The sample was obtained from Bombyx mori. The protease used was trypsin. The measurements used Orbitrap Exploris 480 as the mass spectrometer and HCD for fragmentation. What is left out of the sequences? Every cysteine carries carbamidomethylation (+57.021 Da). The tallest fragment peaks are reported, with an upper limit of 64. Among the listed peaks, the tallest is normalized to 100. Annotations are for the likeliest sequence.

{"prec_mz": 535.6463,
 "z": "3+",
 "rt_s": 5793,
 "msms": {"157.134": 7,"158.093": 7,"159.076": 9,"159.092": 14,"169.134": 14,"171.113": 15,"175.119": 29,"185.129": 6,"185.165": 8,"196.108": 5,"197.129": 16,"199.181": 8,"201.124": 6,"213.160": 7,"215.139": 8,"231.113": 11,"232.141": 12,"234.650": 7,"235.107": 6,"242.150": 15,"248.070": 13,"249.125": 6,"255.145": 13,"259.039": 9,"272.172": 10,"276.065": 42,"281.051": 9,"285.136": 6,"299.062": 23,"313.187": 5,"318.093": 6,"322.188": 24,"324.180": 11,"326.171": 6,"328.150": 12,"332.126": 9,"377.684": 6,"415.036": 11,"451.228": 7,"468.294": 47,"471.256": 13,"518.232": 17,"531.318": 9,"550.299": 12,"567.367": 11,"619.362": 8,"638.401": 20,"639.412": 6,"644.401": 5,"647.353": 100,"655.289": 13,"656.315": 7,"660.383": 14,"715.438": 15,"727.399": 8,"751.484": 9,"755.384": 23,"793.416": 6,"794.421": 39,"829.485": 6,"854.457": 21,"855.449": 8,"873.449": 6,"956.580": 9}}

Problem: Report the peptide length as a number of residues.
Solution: Peptide length = 15 residues.

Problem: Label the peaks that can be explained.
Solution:
  175.119 y1 +R
  272.172 y2 +P
  468.294 y4 +PV
  234.650 y4^2
  567.367 y5 +V
  638.401 y6 +A
  751.484 y7 +I
  285.136 b2 +FH
  656.315 b6
  755.384 b7 +V
  854.457 b8 +V
  158.093 y1-NH3
  255.145 y2-NH3

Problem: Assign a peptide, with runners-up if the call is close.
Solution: FHLNSGVVIAVPVPR
Chance of being right: 99%
Other contenders: nothing close
Further peaks fit a co-eluting peptide: DCFPVEFR, charge 2, m/z 535.24; its peaks: b2 276.065, y2 322.188, y3 451.228, y4 550.299, y5 647.353, y6 794.421